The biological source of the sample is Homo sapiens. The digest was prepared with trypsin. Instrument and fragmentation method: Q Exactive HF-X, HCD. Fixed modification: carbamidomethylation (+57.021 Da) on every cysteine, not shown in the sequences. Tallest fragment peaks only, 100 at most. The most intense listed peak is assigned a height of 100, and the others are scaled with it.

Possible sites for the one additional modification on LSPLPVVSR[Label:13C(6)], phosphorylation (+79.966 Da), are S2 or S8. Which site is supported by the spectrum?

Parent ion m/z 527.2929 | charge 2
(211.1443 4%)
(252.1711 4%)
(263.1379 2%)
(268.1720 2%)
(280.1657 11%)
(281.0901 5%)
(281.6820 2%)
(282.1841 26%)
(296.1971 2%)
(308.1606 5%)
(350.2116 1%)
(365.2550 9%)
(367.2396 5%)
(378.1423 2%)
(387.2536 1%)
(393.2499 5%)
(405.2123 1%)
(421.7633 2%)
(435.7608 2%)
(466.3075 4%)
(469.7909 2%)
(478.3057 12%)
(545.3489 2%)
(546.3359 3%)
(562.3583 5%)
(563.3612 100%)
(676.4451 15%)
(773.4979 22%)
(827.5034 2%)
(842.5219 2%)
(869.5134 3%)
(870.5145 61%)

The location is S2: LS[Phospho]PLPVVSR[Label:13C(6)]. y5^2+ at 282.1841, y5 at 563.3612 and y7 at 773.4979 can be matched with the modification on S2, but not with it on S8.

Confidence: 99%
Peak labels: 211.1443 internal PL, 268.1720 y2, 280.1657 b3-H3PO4, 281.0901 b2, 282.1841 y5^2+, 296.1971 internal PVV, 350.2116 y3-NH3, 367.2396 y3, 378.1423 b3, 387.2536 y7^2+, 393.2499 b4-H3PO4, 421.7633 y8-H3PO4^2+, 466.3075 y4, 478.3057 precursor-H3PO4^2+, 545.3489 y5-H2O, 546.3359 y5-NH3, 563.3612 y5, 676.4451 y6, 773.4979 y7, 842.5219 y8-H3PO4